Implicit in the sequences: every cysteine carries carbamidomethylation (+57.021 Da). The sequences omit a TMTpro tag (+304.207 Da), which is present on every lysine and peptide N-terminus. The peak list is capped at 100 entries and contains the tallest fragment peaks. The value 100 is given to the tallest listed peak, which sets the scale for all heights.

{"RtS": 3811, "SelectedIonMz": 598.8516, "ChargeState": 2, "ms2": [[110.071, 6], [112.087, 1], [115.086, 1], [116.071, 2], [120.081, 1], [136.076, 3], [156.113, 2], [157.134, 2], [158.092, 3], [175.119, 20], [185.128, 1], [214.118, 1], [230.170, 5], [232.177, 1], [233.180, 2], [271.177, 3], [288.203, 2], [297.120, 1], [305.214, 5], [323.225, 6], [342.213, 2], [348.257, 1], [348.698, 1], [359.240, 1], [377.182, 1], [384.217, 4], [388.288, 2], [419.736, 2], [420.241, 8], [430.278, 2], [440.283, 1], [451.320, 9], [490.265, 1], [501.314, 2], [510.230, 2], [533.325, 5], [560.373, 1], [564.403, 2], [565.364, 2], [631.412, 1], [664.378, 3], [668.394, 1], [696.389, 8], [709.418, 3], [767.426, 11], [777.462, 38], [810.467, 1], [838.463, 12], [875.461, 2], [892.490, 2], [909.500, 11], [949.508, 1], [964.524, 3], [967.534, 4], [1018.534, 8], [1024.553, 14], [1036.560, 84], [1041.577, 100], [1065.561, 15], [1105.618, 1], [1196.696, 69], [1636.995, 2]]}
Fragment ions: y1 = 175.119, y2 = 288.203, y3 = 359.240, y4 = 430.278, y5 = 501.314, y6 = 664.378, y7 = 777.462, b1 = 420.241, b2 = 533.325, b3 = 696.389, b4 = 767.426, b5 = 838.463, b6 = 909.500, y1-NH3 = 158.092, y2-NH3 = 271.177, y3-NH3 = 342.213, a3 = 668.394, a5 = 810.467, precursor = 1196.696, int(AAA) = 214.118, int(YAAA) = 377.182, immonium R-NH3 = 112.087, immonium Y = 136.076, cleaved tag = 305.214
Leading candidate: DIYAAAIR (secure, 99%)
Formula: C48[13C]7H90N12[15N]2O15
Intensity explained: 42%
Cleavages seen: 7 of 7
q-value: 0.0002
Residues the ladder does not order: none

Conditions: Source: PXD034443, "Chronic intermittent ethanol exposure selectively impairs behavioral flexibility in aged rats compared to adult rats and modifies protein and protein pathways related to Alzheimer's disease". The sample material stems from Rattus norvegicus. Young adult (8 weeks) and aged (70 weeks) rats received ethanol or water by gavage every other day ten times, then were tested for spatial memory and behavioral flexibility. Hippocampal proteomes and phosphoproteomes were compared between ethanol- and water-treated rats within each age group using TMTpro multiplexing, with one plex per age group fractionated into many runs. Experimental condition: material: hippocampus; time: young adult (8 weeks old at start); tmt mix: ethanol gavage and water gavage rats; fraction: 1. Protein digestion was performed with trypsin. Note that the instrument was Q Exactive HF.